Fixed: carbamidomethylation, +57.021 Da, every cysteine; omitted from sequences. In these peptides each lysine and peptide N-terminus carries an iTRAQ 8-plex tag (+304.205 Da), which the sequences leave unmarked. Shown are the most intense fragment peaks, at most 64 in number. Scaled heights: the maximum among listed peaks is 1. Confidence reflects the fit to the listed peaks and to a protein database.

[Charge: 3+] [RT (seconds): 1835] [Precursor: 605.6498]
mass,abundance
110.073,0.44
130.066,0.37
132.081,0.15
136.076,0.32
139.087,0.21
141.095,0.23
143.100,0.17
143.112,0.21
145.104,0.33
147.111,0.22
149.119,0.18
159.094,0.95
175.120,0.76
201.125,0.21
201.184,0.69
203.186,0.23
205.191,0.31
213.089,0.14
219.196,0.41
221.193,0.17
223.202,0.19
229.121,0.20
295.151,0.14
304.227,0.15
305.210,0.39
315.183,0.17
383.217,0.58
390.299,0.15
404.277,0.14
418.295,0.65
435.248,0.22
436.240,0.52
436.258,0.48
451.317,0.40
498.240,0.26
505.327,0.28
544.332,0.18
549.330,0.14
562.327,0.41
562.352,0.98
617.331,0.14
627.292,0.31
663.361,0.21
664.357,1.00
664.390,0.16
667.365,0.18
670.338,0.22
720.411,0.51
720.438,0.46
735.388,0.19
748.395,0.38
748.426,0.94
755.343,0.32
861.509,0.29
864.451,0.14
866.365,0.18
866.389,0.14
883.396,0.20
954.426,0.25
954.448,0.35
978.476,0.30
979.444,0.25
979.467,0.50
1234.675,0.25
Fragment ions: 175.120 y(1), 383.217 y(3), 498.240 y(4), 627.292 y(5), 755.343 y(6), 883.396 y(7), 954.448 y(8), 418.295 b(1), 505.327 b(2), 562.352 b(3), 748.426 b(4), 861.509 b(5), 295.151 y(2)-NH3, 866.365 y(7)-NH3, 544.332 b(3)-H2O, 390.299 a(1), 720.438 a(4), 110.073 imm H, 159.094 imm W, 305.210 intact tag
Peptide: LSGWLAQQEDAHR
Confidence: confident
Also possible: n/a
Mass error: -5.6 ppm; Bond coverage: 11 of 12; Source protein: Patatin like phospholipase domain containing 6 (PNPLA6, A0ABI8AHU4); Protein positions: 829-841; Observed mass: 1813.928 Da

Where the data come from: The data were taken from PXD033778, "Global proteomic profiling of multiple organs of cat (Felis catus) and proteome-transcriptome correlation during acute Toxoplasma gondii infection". Organism: Felis catus. Sample conditions: time: 7 days post-infection. Digestion protease: trypsin. Acquisition was done on TripleTOF 5600.